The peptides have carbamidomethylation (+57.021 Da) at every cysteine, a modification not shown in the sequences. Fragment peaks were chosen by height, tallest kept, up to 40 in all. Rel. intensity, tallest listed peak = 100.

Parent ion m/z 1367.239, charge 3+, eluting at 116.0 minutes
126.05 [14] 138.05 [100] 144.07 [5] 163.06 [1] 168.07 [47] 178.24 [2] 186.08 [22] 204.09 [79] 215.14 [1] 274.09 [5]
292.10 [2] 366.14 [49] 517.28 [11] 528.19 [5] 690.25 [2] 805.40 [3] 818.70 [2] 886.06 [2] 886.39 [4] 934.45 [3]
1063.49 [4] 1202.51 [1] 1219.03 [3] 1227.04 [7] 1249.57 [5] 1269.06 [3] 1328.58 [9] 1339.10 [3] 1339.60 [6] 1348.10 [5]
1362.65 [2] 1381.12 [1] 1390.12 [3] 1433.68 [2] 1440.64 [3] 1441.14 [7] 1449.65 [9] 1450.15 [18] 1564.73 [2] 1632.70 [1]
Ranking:
* ELPGVCNETMMALWEECKPCLK plus an N-glycan near 1403 Da; its composition is open, taking the precursor as the M+1 isotope peak (confidence 0.90)
Observed mass: 4098.695 Da
Annotation: 138.05 = ox HexNAc fragment, 144.07 = ox HexNAc fragment, 168.07 = ox HexNAc-2H2O, 186.08 = ox HexNAc-H2O, 204.09 = ox HexNAc, 215.14 = a2, 366.14 = ox HexHexNAc, 517.28 = y4, 528.19 = ox Hex2HexNAc, 805.40 = y6, 934.45 = y7, 1063.49 = y8, 1227.04 = y20^2, 1249.57 = y9, 1348.10 = Y0^2, 1362.65 = y10, 1433.68 = y11, 1449.65 = Y1^2, 1450.15 = Y1^2 13C, 1564.73 = y12

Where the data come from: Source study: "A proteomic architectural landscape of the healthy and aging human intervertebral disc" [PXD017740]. Species of origin: Homo sapiens. The proteins were cleaved with trypsin. The instrument in this experiment was Orbitrap Fusion Lumos; ions were fragmented by HCD.